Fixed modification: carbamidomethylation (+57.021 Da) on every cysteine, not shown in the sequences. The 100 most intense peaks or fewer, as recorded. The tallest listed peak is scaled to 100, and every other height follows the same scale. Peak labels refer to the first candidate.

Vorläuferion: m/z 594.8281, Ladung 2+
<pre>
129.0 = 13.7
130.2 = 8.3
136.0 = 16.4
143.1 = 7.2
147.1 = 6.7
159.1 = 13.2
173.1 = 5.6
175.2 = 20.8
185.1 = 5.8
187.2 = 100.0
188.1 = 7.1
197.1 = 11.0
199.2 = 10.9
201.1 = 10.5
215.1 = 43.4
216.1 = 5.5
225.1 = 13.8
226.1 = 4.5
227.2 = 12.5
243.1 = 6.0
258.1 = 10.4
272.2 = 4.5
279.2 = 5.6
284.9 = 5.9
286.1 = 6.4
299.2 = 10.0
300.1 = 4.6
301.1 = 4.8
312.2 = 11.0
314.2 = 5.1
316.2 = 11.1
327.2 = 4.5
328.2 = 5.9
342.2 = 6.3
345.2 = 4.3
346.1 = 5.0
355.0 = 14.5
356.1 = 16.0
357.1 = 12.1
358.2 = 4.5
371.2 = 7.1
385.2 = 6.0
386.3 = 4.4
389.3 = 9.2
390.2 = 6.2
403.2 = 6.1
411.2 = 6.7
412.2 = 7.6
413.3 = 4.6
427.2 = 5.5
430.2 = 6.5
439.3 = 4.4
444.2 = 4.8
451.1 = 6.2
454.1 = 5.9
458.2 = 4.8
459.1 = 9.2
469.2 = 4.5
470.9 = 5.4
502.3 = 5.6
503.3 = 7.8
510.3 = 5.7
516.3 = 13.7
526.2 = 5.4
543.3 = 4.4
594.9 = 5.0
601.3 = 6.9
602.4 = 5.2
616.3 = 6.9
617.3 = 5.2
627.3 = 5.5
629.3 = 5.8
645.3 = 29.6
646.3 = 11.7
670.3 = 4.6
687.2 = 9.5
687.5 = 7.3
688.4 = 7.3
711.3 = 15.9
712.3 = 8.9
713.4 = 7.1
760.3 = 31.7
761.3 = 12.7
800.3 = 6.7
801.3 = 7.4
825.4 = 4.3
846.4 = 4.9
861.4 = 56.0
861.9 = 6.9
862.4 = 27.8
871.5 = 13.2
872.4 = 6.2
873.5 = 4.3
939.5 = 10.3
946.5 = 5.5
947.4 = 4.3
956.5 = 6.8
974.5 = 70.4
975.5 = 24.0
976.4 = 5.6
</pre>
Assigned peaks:
175.2  y1
187.2  a2
197.1  b2-H2O
215.1  b2
328.2  b3
385.2  y3-H2O
403.2  y3
411.2  b4-H2O
516.3  y4
526.2  b5-H2O
627.3  y5-H2O
645.3  y5
646.3  y5 M+1
760.3  y6
761.3  y6 M+1
861.4  y7
871.5  a8
956.5  y8-H2O
974.5  y8
975.5  y8 M+1
Possible sequences:
* TLLTDELIDR (99%)
Modifications: none; Molecular formula: C51H89N13O19; Mass error: +1.6 ppm; Cleavages seen: 7 of 9; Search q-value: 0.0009; From protein: Peptidase C14, caspase catalytic subunit p20 (Tery_2471, Q111Z3); Location: 297-306; Species: Trichodesmium erythraeum

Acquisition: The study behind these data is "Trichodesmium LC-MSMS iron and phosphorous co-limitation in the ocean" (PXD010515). Taxonomy: Trichodesmium erythraeum IMS101. Experimental condition: strain: IMS101. Enzyme used for proteolysis: trypsin. The measurements were made on Orbitrap Fusion. Expect fragment mass errors of up to 0.5 m/z.